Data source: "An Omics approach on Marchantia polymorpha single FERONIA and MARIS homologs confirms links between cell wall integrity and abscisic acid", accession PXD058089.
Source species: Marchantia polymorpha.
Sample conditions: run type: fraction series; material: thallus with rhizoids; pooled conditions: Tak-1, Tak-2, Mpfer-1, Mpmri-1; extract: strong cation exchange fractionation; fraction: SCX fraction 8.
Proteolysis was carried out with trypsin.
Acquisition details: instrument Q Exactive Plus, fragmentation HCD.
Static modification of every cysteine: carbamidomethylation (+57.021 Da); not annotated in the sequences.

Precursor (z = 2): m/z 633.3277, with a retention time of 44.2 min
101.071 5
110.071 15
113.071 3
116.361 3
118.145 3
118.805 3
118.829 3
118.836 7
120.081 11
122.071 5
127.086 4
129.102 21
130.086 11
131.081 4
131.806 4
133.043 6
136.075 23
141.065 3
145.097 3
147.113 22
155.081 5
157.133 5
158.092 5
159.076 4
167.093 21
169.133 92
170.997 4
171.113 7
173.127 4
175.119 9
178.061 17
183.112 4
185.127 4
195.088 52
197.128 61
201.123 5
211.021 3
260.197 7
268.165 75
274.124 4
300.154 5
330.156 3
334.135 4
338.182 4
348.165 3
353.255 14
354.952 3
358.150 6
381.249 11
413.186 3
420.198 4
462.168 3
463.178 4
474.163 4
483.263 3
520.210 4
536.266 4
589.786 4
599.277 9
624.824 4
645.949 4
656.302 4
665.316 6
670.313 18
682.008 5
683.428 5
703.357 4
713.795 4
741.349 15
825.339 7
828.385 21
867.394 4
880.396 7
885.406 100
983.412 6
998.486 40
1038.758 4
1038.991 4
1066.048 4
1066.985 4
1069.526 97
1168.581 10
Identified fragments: 175.12 [y1 +R]; 338.18 [y2 +Y]; 599.28 [y5 +SSS]; 670.31 [y6 +A]; 741.35 [y7 +A]; 828.39 [y8 +S]; 885.41 [y9 +G]; 998.49 [y10 +L]; 1069.53 [y11 +A]; 197.13 [b2 +PV]; 268.17 [b3 +A]; 381.25 [b4 +L]; 158.09 [y1-NH3]; 867.39 [y9-H2O]; 169.13 [a2]; 353.26 [a4]; 131.08 [int SA-CO]; 141.07 [int SA-H2O]; 157.13 [int AL-CO]; 159.08 [int SA]; 171.11 [int VA]; 185.13 [int AL]; 136.08 [Y immonium]
Sequences that fit:
- PVALGSAASSSYR	0.99
Mods: none; Precursor mass error: -0.3 ppm; Matched intensity: 61%; Cleavages seen: 9 of 12; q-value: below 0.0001; Residues whose order the peaks leave open: P1-V2